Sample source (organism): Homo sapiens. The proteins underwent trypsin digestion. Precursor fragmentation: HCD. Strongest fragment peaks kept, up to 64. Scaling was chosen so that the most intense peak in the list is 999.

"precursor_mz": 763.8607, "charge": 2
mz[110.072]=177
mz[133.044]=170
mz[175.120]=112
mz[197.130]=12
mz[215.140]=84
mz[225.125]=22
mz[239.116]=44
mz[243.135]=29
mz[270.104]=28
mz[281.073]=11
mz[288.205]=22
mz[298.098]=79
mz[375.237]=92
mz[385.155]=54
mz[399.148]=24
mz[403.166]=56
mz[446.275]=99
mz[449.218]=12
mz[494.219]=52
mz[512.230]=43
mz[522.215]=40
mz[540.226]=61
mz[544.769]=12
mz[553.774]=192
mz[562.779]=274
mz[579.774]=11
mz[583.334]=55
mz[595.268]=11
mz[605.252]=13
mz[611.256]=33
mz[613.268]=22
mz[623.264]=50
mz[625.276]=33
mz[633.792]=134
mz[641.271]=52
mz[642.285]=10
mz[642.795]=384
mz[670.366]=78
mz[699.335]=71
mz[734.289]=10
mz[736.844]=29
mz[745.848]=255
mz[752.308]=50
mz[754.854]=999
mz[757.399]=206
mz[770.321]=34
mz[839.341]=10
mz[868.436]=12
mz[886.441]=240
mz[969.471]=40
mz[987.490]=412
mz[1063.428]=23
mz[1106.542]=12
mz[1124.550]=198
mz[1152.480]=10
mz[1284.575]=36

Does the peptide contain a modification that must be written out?
Yes, list carbamidomethylation on C3 and deamidation on Q6.

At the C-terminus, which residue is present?
It is arginine (R).

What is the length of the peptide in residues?
It contains 13 residues.

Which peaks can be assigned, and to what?
175.120 [y(1)], 288.205 [y(2)], 375.237 [y(3)], 446.275 [y(4)], 583.334 [y(5)], 670.366 [y(6)], 757.399 [y(7)], 886.441 [y(8)], 987.490 [y(9)], 1124.550 [y(10)], 562.779 [y(10)^2], 1284.575 [y(11)], 642.795 [y(11)^2], 699.335 [y(12)^2], 243.135 [b(2)], 403.166 [b(3)], 540.226 [b(4)], 641.271 [b(5)], 770.321 [b(6)], 1152.480 [b(10)], 868.436 [y(8)-H2O], 1106.542 [y(10)-H2O], 553.774 [y(10)-H2O^2], 633.792 [y(11)-H2O^2], 225.125 [b(2)-H2O], 385.155 [b(3)-H2O], 522.215 [b(4)-H2O], 623.264 [b(5)-H2O], 752.308 [b(6)-H2O], 839.341 [b(7)-H2O], 1063.428 [b(9)-H2O], 611.256 [b(11)-H2O^2], 215.140 [a(2)], 512.230 [a(4)], 754.854 [precursor-H2O^2], 239.116 [internal HT], 270.104 [internal C[+57.0215]H-CO], 298.098 [internal C[+57.0215]H], 399.148 [internal C[+57.0215]HT], 110.072 [Imm-H], 133.044 [Imm-C(cam)]

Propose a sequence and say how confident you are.
ELC[+57.0215]HTQ[+0.9840]SSHASLR (firm)

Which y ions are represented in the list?
y1, y2, y3, y4, y5, y6, y7, y8, y9, y10, y11 and y12.

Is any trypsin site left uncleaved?
The peptide contains none.

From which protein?
Ribosome-binding protein 1 (RRBP1, Q9P2E9), residues 890 to 902.